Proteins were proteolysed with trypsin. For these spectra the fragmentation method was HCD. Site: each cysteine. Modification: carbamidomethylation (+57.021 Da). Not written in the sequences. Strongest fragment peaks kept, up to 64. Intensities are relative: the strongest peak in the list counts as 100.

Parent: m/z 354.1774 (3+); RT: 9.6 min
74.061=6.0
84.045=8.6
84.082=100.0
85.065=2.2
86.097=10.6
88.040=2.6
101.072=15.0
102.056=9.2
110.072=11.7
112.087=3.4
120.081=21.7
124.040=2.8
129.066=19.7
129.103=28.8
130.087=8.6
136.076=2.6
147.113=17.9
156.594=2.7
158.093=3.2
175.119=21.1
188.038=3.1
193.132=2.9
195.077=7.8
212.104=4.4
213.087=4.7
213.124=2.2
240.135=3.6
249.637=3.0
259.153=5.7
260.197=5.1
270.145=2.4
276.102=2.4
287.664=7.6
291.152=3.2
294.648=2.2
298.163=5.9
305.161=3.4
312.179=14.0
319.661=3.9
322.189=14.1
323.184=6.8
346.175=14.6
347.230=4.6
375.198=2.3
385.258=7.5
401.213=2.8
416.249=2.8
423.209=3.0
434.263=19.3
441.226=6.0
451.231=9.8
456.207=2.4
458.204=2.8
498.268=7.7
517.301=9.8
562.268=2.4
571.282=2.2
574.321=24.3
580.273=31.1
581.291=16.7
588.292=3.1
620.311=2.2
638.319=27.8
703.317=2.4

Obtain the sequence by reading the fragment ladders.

Since the precursor at m/z 354.1774 has charge 3+, its neutral mass is 1059.510 Da.

Start at 19.018 (water plus a proton) and follow the y series from the C-terminus:
y1 175.119: +156.101 = R
y2 312.179: +137.060 = H
y3 441.226: +129.047 = E
y4 588.292: +147.066 = F
y5 703.317: +115.025 = D
The gap from the last y ion to the whole peptide (MH+) is 357.20, which corresponds to an unassigned stretch

From these steps alone: [357.20 Da]DFEHR.

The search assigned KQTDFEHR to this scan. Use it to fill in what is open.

357.20 = KQT (calculated 357.201)
Whole peptide: calculated 1059.510 Da, measured 1059.510.

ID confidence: confident, 99%
What each peak is:
immonium T: 74.06
immonium E-H2O: 84.05
immonium K-NH3: 84.08
immonium D: 88.04
immonium Q: 101.07
immonium E: 102.06
immonium H: 110.07
immonium R-NH3: 112.09
immonium F: 120.08
y2²⁺: 156.59
y1-NH3: 158.09
y1: 175.12
b2-NH3: 240.14
y4²⁺: 294.65
y2: 312.18
y3-H2O: 423.21
y3: 441.23
b4-NH3: 456.21
y7-NH3²⁺: 458.20
y4: 588.29
b5: 620.31
y5: 703.32